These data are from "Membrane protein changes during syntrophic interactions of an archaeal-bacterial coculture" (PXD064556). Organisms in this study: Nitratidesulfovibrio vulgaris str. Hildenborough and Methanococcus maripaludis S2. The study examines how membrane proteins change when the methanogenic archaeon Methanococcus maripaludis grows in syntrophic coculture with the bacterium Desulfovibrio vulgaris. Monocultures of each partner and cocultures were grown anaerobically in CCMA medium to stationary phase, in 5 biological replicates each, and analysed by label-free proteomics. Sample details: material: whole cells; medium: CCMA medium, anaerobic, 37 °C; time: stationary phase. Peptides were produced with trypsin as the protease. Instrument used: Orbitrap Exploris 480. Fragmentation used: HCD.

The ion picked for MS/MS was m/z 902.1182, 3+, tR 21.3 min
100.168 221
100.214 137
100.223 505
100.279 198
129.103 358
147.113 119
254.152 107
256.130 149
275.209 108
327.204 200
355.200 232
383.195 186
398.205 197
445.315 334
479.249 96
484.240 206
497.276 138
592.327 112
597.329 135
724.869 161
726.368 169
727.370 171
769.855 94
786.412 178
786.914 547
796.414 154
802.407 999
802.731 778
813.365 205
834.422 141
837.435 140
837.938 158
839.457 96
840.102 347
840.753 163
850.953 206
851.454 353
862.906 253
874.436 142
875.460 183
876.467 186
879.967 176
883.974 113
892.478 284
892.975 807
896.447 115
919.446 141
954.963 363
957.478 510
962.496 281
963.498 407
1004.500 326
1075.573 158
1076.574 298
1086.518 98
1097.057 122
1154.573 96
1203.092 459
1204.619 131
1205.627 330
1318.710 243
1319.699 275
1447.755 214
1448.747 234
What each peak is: internal IPDG = 383.195, internal PDGK = 398.205, y9++ = 479.249, internal PDGKV = 497.276, y6+ = 592.327, y16++ = 769.855, b8+ = 796.414, y17++ = 813.365, y26+++ = 840.102, y18++ = 862.906, b19++ = 874.436, prec-NH3+++ = 896.447, y19++ = 919.446, y20++ = 954.963, y9+ = 957.478, y21++ = 1004.500, y10+ = 1086.518, y23++ = 1097.057, y24++ = 1154.573, y25++ = 1203.092, b15-H2O+ = 1319.699
Possible peptides:
1) ADIPDGKVAIVSGGGSGHEPMHGGFVGR, probability 90%
Modifications: none | Elemental formula: C116H182N36O37S | Mass error: +5.2 ppm | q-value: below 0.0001 | From protein: phosphoenolpyruvate--glycerone phosphotransferase (DVU_0979, Q72DF0) | Protein's organism: Nitratidesulfovibrio vulgaris | Order not fixed by the main ion series: A1-D2, G6-K7, G13-H18, P20-H22, G23-R28